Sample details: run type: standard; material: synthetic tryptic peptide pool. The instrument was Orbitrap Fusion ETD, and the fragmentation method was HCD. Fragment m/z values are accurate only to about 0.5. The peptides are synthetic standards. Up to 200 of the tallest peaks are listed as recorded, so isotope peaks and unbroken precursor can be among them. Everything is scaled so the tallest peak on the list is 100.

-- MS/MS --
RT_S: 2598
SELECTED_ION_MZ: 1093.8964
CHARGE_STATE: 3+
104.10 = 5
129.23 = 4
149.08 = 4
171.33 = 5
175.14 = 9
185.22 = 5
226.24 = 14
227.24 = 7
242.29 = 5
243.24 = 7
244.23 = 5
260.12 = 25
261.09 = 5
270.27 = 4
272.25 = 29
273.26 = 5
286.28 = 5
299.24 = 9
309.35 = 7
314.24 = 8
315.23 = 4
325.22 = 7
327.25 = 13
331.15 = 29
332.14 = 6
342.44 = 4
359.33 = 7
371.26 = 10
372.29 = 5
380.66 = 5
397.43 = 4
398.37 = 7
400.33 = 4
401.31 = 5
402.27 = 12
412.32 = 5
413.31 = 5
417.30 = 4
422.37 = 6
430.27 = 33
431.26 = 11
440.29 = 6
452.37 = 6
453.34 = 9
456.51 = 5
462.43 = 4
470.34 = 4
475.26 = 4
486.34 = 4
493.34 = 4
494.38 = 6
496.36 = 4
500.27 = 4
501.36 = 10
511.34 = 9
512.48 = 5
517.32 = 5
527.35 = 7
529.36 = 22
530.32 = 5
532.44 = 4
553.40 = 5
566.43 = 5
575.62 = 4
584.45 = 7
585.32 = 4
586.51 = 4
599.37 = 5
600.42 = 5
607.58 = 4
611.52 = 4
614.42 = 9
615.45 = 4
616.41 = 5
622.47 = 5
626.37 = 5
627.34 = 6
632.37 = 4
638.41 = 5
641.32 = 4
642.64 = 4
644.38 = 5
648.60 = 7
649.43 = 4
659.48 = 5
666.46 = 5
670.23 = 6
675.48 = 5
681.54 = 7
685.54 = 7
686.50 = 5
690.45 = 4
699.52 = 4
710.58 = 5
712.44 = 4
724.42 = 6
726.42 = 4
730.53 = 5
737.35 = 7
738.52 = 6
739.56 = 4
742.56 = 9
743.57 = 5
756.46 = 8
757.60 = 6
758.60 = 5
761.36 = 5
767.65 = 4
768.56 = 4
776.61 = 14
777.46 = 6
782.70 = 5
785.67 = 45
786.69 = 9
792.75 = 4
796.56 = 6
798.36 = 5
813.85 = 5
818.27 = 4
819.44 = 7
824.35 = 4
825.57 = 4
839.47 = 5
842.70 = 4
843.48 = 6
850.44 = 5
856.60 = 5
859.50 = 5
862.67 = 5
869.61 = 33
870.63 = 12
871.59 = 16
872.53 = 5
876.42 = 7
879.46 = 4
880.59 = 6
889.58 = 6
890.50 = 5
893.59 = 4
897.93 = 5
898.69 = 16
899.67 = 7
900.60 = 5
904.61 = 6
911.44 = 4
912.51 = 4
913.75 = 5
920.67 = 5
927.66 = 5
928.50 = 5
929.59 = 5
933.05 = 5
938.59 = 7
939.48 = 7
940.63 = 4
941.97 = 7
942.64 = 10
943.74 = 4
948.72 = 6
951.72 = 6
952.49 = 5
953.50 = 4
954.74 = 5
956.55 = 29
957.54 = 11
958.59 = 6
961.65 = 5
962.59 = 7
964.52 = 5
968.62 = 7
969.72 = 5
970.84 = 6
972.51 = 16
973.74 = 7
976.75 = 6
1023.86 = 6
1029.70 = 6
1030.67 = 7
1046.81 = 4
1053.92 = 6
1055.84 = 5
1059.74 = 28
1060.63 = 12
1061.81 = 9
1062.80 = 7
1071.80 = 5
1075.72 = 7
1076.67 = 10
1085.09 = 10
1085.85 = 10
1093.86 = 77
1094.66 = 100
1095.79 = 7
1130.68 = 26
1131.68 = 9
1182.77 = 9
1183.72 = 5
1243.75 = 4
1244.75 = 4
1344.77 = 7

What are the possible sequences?
#1 MQAVVPLNKMTAISPEPQTLASTEQNEVPR: 99%

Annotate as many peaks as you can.
175.14 (y1); 272.25 (y2); 371.26 (y3); 500.27 (y4); 614.42 (y5); 871.59 (y7); 972.51 (y8); 1059.74 (y9); 1130.68 (y10); 1243.75 (y11); 1344.77 (y12); 785.67 (y14(2+)); 898.69 (y16(2+)); 260.12 (b2); 331.15 (b3); 430.27 (b4); 529.36 (b5); 626.37 (b6); 904.61 (b17(2+)); 968.62 (b18(2+)); 511.34 (b5-H2O); 104.10 (imm. M); 431.26 (b4+i); 615.45 (y5+i); 872.53 (y7+i); 1060.63 (y9+i); 1131.68 (y10+i); 1244.75 (y11+i)

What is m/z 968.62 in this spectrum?
m/z: 968.62 | Ion: b18(2+) | Description: the first 18 residues (MQAVVPLNKMTAISPEPQ), charge 2+

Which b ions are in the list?
b2, b3, b4, b5, b6, b17 and b18.

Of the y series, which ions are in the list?
y1, y2, y3, y4, y5, y7, y8, y9, y10, y11, y12, y14 and y16.